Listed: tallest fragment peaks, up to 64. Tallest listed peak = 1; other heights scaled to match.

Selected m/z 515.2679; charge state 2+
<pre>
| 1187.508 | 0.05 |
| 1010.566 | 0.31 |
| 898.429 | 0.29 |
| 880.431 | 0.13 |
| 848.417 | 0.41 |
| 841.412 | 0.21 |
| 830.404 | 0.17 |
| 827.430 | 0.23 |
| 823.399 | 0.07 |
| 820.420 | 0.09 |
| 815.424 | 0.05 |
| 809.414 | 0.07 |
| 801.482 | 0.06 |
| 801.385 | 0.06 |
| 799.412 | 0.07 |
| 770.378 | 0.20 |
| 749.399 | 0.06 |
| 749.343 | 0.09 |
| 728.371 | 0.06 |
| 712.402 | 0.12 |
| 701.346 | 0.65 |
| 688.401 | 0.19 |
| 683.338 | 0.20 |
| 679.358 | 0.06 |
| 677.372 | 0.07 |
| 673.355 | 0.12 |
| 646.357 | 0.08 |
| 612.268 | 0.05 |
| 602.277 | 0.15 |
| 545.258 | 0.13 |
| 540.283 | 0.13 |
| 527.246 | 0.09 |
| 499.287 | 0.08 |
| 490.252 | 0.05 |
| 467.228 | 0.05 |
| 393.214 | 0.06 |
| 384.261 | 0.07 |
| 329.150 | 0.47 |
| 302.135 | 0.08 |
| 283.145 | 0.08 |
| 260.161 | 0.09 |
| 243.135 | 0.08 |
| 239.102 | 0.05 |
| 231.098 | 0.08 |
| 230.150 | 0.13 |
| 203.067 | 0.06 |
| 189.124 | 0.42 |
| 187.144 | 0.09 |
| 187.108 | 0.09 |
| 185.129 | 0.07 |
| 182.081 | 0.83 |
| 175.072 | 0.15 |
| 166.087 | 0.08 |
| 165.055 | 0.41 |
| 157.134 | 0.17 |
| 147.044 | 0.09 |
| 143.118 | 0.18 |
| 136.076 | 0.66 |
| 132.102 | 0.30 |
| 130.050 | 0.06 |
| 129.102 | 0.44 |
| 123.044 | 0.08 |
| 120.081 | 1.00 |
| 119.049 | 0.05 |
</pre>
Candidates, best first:
1. TKYFTEAGL | 99%
Chemical formula: C48H72N10O15
Share of listed intensity explained: 32%
Backbone bonds with an ion: 6 of 8
Species: Homo sapiens
Observed mass: 1028.521 Da
Labelled peaks: imm. F = 120.081, y(1) = 132.102, imm. Y = 136.076, y(2) = 189.124, b(2) = 230.150, y(3) = 260.161, internal-TEA = 302.135, b(3) = 393.214, y(5) = 490.252, b(4) = 540.283, b(6) = 770.378, b(7)-H2O = 823.399, b(7) = 841.412, b(8) = 898.429
Likely also present: DSDKVGVFY [z=2] - y(1) = 182.081, b(2) = 203.067, y(2) = 329.150, b(5) = 545.258, b(6) = 602.277, b(7) = 701.346, y(6) = 712.402, y(7) = 827.430, b(8) = 848.417

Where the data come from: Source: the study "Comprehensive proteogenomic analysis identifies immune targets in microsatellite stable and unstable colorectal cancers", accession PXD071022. Sample source (organism): Homo sapiens. Sample details: material: primary tumor tissue (colon); clinical group: colorectal adenocarcinoma; extract: HLA class I peptides (W6/32 immunoprecipitation). Was there a digestion step? No, the peptides were measured without protease treatment. Acquisition was done on Orbitrap Ascend.